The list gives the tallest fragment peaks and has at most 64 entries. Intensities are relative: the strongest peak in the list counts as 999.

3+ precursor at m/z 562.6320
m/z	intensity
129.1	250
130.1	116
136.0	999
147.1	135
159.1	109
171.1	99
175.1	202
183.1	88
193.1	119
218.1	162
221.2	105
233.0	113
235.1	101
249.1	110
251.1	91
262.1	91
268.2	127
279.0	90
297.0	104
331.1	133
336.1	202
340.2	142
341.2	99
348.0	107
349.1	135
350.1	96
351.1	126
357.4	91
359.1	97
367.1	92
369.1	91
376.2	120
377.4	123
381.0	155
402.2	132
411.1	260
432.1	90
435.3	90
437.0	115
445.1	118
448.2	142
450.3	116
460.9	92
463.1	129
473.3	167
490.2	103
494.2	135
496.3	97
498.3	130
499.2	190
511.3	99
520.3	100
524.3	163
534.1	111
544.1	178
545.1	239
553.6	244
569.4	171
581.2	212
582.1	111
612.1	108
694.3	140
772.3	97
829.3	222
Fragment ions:
ion	m/z
imm(Y)	136.0
y(7)	829.3
b(5)	581.2
y(2)	218.1
b(6)	694.3
y(1)	147.1
y(4)	494.2
y(3)	331.1
y(6)	772.3
Peptide: K[Acetyl]PLEALYGYDYLAK
How sure: 0.80
Next best: [Acetyl]-KPLEALYGYDYLAK 0.15
From protein: Serine hydrolase BPHL (Bphl, Q8R164) | Position in protein: 191-204 | Taxon: Mus musculus | Observed mass: 1684.874 Da

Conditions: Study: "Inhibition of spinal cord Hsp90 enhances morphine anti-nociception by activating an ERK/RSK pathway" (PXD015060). Species sampled: Mus musculus. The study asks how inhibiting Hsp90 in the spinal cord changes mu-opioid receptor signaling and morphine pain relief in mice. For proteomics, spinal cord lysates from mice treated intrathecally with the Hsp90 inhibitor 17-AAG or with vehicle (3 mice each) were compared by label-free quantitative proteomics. The instrument used was Orbitrap Fusion Lumos. The fragment scans are low resolution (about ±0.5 m/z).